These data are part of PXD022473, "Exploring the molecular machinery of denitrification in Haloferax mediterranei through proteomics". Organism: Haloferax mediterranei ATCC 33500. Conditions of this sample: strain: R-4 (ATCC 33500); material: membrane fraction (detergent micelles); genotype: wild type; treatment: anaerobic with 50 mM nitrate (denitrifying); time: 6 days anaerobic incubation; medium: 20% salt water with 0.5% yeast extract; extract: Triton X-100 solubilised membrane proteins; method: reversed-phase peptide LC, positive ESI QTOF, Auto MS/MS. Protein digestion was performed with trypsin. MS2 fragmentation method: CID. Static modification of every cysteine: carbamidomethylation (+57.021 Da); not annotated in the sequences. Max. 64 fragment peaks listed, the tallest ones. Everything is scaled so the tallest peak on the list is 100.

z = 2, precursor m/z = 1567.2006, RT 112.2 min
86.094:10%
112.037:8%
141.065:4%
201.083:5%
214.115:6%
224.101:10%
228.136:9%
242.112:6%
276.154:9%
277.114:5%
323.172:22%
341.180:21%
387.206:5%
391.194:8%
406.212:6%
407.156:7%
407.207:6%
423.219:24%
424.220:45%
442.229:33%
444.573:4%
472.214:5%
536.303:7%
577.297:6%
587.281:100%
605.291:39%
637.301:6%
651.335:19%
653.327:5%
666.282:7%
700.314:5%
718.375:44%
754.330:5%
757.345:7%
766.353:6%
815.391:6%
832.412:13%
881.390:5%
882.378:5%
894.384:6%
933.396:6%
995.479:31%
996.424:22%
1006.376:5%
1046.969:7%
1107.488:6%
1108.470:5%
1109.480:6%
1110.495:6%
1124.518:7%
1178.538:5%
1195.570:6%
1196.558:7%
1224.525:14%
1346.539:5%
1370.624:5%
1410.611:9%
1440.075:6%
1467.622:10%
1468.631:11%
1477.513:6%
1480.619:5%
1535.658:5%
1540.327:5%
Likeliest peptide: [+43.0058]-PTVTYLNYEALDDQGWDLDDDDLFEK
How sure: 90%
Molecular formula: C139H197N31O52
Calculated monoisotopic mass: 3132.3724 Da
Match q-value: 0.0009
Protein: (2Fe-2S)-binding protein (fdx, I3R8W4)
Protein positions: 2-27
Measured neutral mass: 3132.387 Da
Order not shown by the fragments: L11-Q14, E25-K26
Fragment ions:
86.094:10% "imm L/I"
112.037:8% "unassigned"
141.065:4% "b1"
201.083:5% "unassigned"
214.115:6% "a2"
224.101:10% "b2-H2O"
228.136:9% "internal-LN"
242.112:6% "b2"
276.154:9% "y2"
277.114:5% "unassigned"
323.172:22% "b3-H2O"
341.180:21% "b3"
387.206:5% "unassigned"
391.194:8% "internal-YLN"
406.212:6% "unassigned"
407.156:7% "internal-NYE"
407.207:6% "unassigned"
423.219:24% "y3"
424.220:45% "b4-H2O"
442.229:33% "b4"
444.573:4% "unassigned"
472.214:5% "internal-GWDL"
536.303:7% "y4"
577.297:6% "a5"
587.281:100% "b5-H2O"
605.291:39% "b5"
637.301:6% "unassigned"
651.335:19% "y5"
653.327:5% "unassigned"
666.282:7% "unassigned"
700.314:5% "unassigned"
718.375:44% "b6"
754.330:5% "unassigned"
757.345:7% "unassigned"
766.353:6% "y6"
815.391:6% "b7-NH3"
832.412:13% "b7"
881.390:5% "y7"
882.378:5% "unassigned"
894.384:6% "unassigned"
933.396:6% "unassigned"
995.479:31% "b8"
996.424:22% "y8"
1006.376:5% "unassigned"
1046.969:7% "unassigned"
1107.488:6% "b9-NH3"
1108.470:5% "unassigned"
1109.480:6% "y9"
1110.495:6% "unassigned"
1124.518:7% "b9"
1178.538:5% "b10-NH3"
1195.570:6% "b10"
1196.558:7% "unassigned"
1224.525:14% "y10"
1346.539:5% "unassigned"
1370.624:5% "unassigned"
1410.611:9% "y11"
1440.075:6% "unassigned"
1467.622:10% "y12"
1468.631:11% "y12 iso1"
1477.513:6% "unassigned"
1480.619:5% "unassigned"
1535.658:5% "unassigned"
1540.327:5% "unassigned"